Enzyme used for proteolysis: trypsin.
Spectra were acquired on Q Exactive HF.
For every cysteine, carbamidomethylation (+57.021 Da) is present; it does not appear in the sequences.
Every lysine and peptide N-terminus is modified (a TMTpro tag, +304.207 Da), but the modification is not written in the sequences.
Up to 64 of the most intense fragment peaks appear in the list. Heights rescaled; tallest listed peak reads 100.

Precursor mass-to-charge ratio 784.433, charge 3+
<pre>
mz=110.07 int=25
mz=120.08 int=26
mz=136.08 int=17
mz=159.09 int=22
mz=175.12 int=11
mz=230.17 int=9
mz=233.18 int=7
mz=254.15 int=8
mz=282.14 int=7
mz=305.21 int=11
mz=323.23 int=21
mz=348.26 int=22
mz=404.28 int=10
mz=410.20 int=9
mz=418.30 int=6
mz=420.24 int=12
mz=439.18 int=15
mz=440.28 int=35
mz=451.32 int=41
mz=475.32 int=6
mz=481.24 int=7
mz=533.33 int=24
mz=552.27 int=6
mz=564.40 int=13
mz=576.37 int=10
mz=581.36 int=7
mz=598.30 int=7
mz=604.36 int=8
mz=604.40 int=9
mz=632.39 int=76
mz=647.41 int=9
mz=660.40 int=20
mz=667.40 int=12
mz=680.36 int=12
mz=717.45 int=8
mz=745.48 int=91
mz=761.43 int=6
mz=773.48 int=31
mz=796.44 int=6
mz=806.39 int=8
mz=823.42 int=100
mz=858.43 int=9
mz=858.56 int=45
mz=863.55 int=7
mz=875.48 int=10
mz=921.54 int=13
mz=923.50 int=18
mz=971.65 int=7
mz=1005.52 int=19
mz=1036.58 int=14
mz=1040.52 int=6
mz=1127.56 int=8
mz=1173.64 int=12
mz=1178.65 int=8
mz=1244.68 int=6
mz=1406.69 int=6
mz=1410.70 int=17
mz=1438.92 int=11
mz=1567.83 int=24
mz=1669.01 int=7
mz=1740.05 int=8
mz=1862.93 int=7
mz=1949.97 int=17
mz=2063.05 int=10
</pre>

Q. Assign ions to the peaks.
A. y1 +R (175.12) | y8 (923.50) | y9 +L (1036.58) | y10 +H (1173.64) | y11 +A (1244.68) | b1 +L (418.30) | b3 +AD (604.36) | b4 +L (717.45) | b6 +FG (921.54) | b8 +WA (1178.65) | a3 (576.37) | immonium H (110.07) | immonium F (120.08) | immonium Y (136.08) | immonium W (159.09) | tag ion (305.21)

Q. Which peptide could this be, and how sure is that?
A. {"LADLFGWAHLANTYISVR": "95%"}

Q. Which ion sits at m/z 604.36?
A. Ion b3 is the peak at m/z 604.36: the first 3 residues (LAD), charge 1+.

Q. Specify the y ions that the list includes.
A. y1, y8, y9, y10 and y11.